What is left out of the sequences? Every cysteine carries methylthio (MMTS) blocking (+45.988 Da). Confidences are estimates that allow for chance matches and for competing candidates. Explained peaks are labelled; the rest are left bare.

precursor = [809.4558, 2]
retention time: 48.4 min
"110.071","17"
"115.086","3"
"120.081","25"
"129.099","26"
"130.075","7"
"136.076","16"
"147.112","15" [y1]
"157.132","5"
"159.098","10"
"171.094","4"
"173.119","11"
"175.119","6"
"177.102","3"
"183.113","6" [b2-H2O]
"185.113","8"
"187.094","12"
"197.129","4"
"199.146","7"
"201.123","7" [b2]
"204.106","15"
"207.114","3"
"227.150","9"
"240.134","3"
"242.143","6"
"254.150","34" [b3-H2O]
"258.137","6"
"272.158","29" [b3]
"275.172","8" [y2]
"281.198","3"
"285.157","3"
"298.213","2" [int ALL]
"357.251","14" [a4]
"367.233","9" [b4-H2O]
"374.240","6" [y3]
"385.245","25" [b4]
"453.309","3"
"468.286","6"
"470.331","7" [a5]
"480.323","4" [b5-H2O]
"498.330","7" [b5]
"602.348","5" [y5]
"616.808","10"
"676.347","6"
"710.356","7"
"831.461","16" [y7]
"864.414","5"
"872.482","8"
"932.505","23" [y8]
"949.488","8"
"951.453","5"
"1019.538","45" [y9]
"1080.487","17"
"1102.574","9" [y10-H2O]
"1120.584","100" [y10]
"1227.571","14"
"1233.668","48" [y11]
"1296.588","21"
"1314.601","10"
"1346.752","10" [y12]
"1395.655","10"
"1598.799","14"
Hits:
  LSALLTSTTQDLVQK (99%)
Share of listed intensity explained: 54% | Protein: Type-4 ice-structuring protein LS-12-like (AOXY_G28170, A0AAD8CN97) | Protein positions: 44-58 | Measured neutral mass: 1616.897 Da | Termini: one end was not made by the enzyme | Residues whose order the peaks leave open: L1-S2, T9-Q10, D11-L12

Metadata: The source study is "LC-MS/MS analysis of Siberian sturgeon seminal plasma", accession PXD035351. Source species: Acipenser baerii. Recorded for this sample: material: seminal plasma; treatment: LH-RH injection. Peptides were produced with trypsin as the protease. For these measurements the instrument was Orbitrap Exploris 480.